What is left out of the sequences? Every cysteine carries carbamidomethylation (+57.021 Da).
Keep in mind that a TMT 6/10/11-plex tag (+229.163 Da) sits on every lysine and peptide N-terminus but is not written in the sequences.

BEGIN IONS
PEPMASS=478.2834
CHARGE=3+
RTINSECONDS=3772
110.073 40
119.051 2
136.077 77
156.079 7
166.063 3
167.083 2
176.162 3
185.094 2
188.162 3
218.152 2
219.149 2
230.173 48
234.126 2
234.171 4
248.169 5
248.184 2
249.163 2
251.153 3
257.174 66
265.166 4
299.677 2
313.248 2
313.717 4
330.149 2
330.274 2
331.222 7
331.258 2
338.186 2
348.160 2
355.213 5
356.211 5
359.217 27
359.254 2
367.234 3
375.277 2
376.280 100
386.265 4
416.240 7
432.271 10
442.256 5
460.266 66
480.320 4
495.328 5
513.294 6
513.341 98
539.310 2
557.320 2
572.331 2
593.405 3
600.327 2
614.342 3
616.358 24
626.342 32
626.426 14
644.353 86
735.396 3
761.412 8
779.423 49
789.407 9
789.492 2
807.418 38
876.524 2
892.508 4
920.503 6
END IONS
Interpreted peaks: 376.28: y1+, 513.34: y2+, 644.35: b4+, 136.08: imm Y, 460.27: b2+, 257.17: y2++, 779.42: a5+, 230.17: whole tag, 110.07: imm H, 807.42: b5+, 626.34: b4-H2O+, 359.22: b1+, 616.36: a4+, 626.43: y3+, 432.27: a2+, 789.41: b5-H2O+, 331.22: a1+, 920.50: b6+, 442.26: b2-H2O+, 495.33: y2-H2O+, 892.51: a6+, 313.72: y3++, 251.15: IH internal, 789.49: y4+, 539.31: b3-H2O+, 185.09: PS internal, 359.25: y1-NH3+, 557.32: b3+, 348.16: PSY internal, 876.52: y5+, 330.15: PSY-H2O internal, 167.08: PS-H2O internal
Best hit: ETPSYIHK
Posterior probability: 99%
Modifications: only the fixed ones; Molecular formula: C60[13C]8H107N13[15N]2O18; Precursor mass error: +10.9 ppm; Explained intensity: 89%; Bond coverage: 7 of 7; From protein: FMN-binding domain protein (Dhaf_0738, B8FW16); Protein positions: 100-107; Residues whose order the peaks leave open: none

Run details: Sampled organism(s): Desulfitobacterium hafniense DCB-2. Experimental condition: strain: DCB-2; material: cells; extract: OFF-Gel peptide fraction; fraction: 09. The digestion used trypsin. Instrument used: Orbitrap Fusion Lumos. Fragmentation used: HCD.